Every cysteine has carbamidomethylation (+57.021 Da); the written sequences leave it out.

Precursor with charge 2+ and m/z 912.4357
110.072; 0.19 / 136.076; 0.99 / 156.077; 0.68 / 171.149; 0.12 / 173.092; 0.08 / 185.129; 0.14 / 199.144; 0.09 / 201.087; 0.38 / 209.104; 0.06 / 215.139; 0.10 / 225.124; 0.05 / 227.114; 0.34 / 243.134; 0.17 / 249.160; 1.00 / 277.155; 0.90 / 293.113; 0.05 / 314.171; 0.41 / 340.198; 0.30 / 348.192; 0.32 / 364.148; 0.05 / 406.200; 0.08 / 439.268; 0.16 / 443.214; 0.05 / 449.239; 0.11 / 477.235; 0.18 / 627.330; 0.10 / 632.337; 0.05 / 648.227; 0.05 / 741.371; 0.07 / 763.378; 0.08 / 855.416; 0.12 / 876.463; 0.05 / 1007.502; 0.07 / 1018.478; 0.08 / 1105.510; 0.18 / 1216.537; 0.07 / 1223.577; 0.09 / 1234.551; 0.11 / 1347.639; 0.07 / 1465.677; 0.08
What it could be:
- YLAELESYNNGMVLAH	0.99
PTMs: none
Precursor mass error: +0.5 ppm
Intensity explained: 90%
Backbone bonds with an ion: 13 of 15
Termini: one end was not made by the enzyme
Ion assignments: 249.160 is a2, 136.076 is Y immonium, 277.155 is b2, 156.077 is y1, 314.171 is internal LAE, 201.087 is internal AE, 227.114 is y2, 348.192 is b3, 340.198 is y3, 110.072 is H immonium, 477.235 is b4, 1105.510 is y10, 243.134 is internal EL, 439.268 is y4, 185.129 is internal LA, 855.416 is y8, 1234.551 is y11, 449.239 is a4, 215.139 is internal EL-CO, 627.330 is y6, 173.092 is internal AE-CO, 1018.478 is y9, 1347.639 is y12, 1216.537 is y11-H2O, 741.371 is y7, 209.104 is y2-H2O, 225.124 is internal EL-H2O, 443.214 is internal AELE

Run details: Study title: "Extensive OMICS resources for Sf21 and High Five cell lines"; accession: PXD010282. Species in the dataset: Spodoptera frugiperda and Trichoplusia ni. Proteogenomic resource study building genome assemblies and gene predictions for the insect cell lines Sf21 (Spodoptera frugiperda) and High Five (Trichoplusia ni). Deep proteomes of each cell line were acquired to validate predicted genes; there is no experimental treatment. The protease used was trypsin. These are deconvoluted peaks, so an ion of higher charge, the precursor included, can appear at its 1+ m/z.